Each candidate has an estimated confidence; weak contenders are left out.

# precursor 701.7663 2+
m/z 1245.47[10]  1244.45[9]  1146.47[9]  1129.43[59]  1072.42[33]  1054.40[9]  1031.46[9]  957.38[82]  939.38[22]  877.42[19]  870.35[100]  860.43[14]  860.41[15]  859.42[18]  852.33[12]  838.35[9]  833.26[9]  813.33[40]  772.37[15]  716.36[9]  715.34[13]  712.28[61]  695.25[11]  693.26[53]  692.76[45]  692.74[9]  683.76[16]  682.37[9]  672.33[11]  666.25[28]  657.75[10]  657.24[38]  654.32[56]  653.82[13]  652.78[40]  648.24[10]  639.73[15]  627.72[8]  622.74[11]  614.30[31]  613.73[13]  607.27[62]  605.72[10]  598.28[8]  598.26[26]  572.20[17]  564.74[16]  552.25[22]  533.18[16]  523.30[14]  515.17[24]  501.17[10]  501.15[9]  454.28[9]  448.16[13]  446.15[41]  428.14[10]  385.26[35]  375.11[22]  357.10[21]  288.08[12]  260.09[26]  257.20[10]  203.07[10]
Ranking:
* ASDGDSGTC(+57.02)S(+79.97)PLR - high, 99%
PTMs: carbamidomethylation on C9 and phosphorylation on S10 | Formula: C50H84N17O26PS | Theoretical neutral mass: 1401.5232 Da | Mass error: -3.7 ppm | Intensity explained: 70% | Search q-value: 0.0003 | Source protein: Alpha-adducin (ADD1, P35611) | Location: 422-434 | Specificity: one end was not made by the enzyme
Annotation:
870.35 → y(7)
957.38 → y(8)
712.28 → y(5)
1129.43 → y(10)
693.26 → prec-NH3 2+
692.76 → prec-H2O 2+
446.15 → b(5)
652.78 → prec-H3PO4 2+
813.33 → y(6)
657.24 → y(12)-H2O 2+
385.26 → y(3)
1072.42 → y(9)
614.30 → y(5)-H3PO4
666.25 → y(12) 2+
260.09 → internal SDG
515.17 → b(6)-H2O
552.25 → y(4)
939.38 → y(8)-H2O
375.11 → internal SDGD
859.42 → y(8)-H3PO4
572.20 → b(7)-H2O
533.18 → b(6)
772.37 → y(7)-H3PO4
613.73 → y(11)-H2O 2+
715.34 → y(6)-H3PO4
852.33 → y(7)-H2O
695.25 → y(5)-NH3
622.74 → y(11) 2+
428.14 → b(5)-H2O
203.07 → internal SD
1031.46 → y(10)-H3PO4
1054.40 → y(9)-H2O
1244.45 → y(11)
833.26 → b(9)-H2O
1146.47 → y(11)-H3PO4
454.28 → y(4)-H3PO4

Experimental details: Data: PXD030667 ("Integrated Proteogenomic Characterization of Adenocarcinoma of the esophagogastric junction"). The sample material stems from Homo sapiens. The proteins had been digested by trypsin. What were the spectra measured on? autoflex.